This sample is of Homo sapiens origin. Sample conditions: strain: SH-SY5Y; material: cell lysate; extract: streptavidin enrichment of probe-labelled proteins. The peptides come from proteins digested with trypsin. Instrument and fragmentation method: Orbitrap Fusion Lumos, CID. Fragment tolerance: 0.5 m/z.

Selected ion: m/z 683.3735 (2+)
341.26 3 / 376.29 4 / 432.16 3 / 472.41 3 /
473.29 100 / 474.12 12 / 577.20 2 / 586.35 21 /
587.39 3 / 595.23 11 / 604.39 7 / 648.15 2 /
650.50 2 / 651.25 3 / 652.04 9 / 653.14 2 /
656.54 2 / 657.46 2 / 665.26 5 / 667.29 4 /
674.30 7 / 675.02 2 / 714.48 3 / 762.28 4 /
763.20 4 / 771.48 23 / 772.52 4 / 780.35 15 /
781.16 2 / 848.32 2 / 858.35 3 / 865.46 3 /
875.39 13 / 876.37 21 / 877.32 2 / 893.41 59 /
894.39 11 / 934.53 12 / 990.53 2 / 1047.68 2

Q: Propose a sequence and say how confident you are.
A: ASC[Carbamidomethyl]LYGQLPK[TMT6plex]
ID confidence: 99%

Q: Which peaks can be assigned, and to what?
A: 376.29 [y1], 432.16 [b4], 473.29 [y2], 474.12 [y2 isotope], 577.20 [b5-H2O], 586.35 [y3], 587.39 [y3 isotope], 595.23 [b5], 604.39 [y8 2+], 714.48 [y4], 762.28 [b7-H2O], 771.48 [y5], 772.52 [y5 isotope], 780.35 [b7], 781.16 [b7 isotope], 865.46 [a8], 875.39 [b8-H2O], 876.37 [b8-NH3], 877.32 [b8-NH3 isotope], 893.41 [b8], 894.39 [b8 isotope], 934.53 [y6], 990.53 [b9]